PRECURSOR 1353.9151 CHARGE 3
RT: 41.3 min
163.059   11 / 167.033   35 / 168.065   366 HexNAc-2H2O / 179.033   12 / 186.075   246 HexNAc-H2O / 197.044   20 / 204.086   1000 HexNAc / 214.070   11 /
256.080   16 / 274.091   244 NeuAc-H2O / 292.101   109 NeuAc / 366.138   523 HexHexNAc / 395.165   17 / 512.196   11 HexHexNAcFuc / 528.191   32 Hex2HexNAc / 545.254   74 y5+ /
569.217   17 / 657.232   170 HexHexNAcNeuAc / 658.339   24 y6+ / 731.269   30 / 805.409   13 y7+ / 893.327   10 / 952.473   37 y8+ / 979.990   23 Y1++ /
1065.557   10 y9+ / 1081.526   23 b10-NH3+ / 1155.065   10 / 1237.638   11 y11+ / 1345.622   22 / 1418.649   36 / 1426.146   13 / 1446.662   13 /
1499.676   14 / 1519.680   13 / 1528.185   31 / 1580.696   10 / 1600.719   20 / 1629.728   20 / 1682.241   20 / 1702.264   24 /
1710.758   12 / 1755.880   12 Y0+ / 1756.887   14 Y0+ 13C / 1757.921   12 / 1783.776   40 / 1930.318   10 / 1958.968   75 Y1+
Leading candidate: YLGN[Glycan:HexNAc6Hex4Fuc1NeuAc1]ATAIFFLPDEGK, probability 0.90
Mods: an N-glycan of composition HexNAc6Hex4Fuc1NeuAc1 on N4; Molecular formula: C172H267N25O86; Monoisotopic mass: 4058.7288 Da; Error: -1.3 ppm; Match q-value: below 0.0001

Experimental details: Protease for the digest: trypsin. Fragmentation type: HCD.